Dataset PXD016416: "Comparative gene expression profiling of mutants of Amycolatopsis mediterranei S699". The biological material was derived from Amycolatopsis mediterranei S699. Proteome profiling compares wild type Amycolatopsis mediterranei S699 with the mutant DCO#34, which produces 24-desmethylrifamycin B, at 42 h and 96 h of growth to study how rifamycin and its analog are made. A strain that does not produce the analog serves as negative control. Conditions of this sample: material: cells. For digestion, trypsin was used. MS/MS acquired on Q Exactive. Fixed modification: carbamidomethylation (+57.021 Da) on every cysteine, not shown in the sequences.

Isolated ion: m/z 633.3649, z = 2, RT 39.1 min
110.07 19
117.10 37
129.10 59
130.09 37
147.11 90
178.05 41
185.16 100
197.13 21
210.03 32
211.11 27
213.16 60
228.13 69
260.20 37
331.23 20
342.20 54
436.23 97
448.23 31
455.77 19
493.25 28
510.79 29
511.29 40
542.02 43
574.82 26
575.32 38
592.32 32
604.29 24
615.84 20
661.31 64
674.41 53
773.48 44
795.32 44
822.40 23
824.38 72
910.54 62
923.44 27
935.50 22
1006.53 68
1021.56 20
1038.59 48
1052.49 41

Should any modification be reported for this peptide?
No modification to report.

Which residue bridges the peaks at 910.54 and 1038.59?
The gap amounts to 128.05; the matching residue is glutamine (Q) at residue mass 128.06.

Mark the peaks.
y1 +K = 147.11, y2 +I = 260.20, y3 +A = 331.23, y6 +TEL = 674.41, y7 +V = 773.48, y8 +H = 910.54, y8++ = 455.77, y9 +Q = 1038.59, b2 +VQ = 228.13, b4 +QH = 493.25, b5 +V = 592.32, b7 +TE = 822.40, b8 +L = 935.50, b9 +A = 1006.53, y1-H2O = 129.10, y1-NH3 = 130.09, y9-NH3 = 1021.56, y9-H2O++ = 510.79, y9-NH3++ = 511.29, y10-H2O++ = 574.82, y10-NH3++ = 575.32, b2-NH3 = 211.11, imm(H) = 110.07

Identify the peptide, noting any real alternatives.
  VQQHVTELAIK | very strong

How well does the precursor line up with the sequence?
Error +1.0 ppm vs. calculated m/z 633.3642.

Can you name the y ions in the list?
y1, y2, y3, y6, y7, y8 and y9.

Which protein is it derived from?
DUF8129 domain-containing protein (RAM_41390, A0A9R0P5Q2), residues 47 to 57.

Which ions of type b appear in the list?
b2, b4, b5, b7, b8 and b9.